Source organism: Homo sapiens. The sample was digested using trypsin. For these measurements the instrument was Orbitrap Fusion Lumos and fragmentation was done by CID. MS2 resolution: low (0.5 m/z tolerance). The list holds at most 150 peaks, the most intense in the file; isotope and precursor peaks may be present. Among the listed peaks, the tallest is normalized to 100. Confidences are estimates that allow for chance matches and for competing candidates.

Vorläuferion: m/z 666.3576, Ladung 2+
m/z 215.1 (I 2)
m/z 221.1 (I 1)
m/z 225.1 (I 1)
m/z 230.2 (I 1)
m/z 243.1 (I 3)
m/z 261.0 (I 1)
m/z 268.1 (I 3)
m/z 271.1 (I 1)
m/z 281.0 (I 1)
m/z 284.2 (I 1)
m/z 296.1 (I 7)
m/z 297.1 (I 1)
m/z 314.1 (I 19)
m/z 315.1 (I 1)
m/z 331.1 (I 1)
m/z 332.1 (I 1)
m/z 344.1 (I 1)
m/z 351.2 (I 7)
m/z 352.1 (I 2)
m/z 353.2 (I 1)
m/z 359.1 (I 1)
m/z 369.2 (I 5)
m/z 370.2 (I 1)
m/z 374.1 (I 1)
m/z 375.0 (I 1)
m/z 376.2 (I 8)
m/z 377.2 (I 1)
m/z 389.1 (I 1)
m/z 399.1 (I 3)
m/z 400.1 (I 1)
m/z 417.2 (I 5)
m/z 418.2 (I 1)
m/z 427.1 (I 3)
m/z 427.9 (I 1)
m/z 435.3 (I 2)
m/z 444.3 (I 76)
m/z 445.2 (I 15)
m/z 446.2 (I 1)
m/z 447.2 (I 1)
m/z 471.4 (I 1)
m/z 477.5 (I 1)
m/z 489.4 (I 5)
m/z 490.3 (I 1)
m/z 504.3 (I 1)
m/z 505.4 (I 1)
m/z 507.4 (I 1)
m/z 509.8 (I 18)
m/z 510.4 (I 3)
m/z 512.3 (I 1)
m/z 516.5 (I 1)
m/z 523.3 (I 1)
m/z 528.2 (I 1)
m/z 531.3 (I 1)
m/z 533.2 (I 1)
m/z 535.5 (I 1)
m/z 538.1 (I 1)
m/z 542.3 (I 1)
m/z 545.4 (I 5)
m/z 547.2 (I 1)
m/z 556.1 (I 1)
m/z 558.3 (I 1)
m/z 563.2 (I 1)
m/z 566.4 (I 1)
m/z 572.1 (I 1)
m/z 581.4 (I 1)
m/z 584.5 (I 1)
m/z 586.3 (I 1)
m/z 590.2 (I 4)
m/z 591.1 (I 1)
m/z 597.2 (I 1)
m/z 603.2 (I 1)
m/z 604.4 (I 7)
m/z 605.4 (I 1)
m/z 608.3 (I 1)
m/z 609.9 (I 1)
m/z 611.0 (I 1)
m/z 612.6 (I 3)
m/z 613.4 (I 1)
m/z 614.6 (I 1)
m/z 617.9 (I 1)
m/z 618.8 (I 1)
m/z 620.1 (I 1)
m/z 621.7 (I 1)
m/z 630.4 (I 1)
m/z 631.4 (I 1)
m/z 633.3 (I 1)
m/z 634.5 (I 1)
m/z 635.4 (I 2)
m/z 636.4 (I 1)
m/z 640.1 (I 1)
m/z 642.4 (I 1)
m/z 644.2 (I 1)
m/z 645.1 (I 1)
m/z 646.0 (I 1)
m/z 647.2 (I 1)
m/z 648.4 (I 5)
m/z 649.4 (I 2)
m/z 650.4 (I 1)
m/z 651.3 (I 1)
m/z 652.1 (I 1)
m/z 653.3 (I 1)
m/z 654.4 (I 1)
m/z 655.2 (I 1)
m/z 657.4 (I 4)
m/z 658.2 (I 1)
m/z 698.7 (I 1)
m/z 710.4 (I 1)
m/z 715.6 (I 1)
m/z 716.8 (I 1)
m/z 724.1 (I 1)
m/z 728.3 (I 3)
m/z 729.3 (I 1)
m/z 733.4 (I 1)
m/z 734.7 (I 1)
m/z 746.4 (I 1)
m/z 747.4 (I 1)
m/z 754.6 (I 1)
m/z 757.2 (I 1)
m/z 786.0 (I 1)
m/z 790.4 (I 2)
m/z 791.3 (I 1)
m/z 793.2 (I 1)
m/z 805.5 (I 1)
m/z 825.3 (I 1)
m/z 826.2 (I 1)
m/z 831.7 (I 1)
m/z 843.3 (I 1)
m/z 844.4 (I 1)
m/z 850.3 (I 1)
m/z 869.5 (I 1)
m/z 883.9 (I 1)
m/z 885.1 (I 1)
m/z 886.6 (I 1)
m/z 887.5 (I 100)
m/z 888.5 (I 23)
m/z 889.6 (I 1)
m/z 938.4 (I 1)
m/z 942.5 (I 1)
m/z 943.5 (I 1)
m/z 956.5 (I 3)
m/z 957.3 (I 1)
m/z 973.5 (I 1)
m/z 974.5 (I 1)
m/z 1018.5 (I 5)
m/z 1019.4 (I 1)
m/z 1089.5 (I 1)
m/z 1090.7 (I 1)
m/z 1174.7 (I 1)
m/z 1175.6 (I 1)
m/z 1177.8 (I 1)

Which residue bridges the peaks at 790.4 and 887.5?
The interval measures 97.1 and matches proline (P), residue mass 97.1.

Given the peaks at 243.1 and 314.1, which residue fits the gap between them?
They sit 71.0 apart, and that matches alanine (A) (residue mass 71.0).

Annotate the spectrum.
376.2 is y1, 489.4 is y2, 604.4 is y3, 790.4 is y5, 887.5 is y6, 444.3 is y6++, 1018.5 is y7, 509.8 is y7++, 545.4 is y8++, 243.1 is b2, 314.1 is b3, 445.2 is b4, 728.3 is b7, 956.5 is b9, 296.1 is b3-H2O, 427.1 is b4-H2O, 417.2 is a4, 657.4 is p-H2O++, 377.2 is y1 isotope, 446.2 is b4 isotope, 490.3 is y2 isotope, 605.4 is y3 isotope, 729.3 is b7 isotope, 791.3 is y5 isotope, 888.5 is y6 isotope, 957.3 is b9 isotope, 1019.4 is y7 isotope

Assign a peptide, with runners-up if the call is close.
#1 ELAMPGEDLK(+229.16) | 0.99

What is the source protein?
Elongation factor Tu, mitochondrial (TUFM, P49411), residues 399 to 408.